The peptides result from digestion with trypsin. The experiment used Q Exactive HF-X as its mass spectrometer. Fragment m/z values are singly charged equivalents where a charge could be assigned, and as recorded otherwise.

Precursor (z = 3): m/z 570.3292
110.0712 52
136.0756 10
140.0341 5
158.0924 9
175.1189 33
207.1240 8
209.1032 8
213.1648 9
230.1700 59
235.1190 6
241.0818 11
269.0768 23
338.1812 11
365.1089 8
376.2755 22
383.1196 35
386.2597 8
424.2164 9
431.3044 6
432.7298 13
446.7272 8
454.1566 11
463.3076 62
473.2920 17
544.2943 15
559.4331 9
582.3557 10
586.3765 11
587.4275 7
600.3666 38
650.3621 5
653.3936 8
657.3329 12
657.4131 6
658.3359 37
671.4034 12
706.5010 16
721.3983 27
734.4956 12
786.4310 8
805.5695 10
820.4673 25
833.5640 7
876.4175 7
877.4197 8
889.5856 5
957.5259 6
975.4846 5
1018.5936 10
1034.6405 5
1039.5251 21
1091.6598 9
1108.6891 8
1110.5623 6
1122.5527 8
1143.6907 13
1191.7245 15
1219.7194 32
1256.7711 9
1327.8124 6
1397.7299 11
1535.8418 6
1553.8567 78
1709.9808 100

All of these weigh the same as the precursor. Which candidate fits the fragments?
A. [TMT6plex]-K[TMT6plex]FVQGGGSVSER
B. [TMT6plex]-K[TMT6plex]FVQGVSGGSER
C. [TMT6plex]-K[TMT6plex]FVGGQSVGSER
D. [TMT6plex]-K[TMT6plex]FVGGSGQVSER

Choice D, [TMT6plex]-K[TMT6plex]FVGGSGQVSER.

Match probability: 99%
Annotated peaks:
230.17 → cleaved tag
175.12 → y1
1219.72 → b8
706.50 → a2
1191.72 → a8
734.50 → b2
657.33 → y6-H2O
805.57 → a3
559.43 → a1
1091.66 → b7
158.09 → y1-NH3
1122.55 → y11
587.43 → b1
833.56 → b3
876.42 → y9
975.48 → y10
1034.64 → b6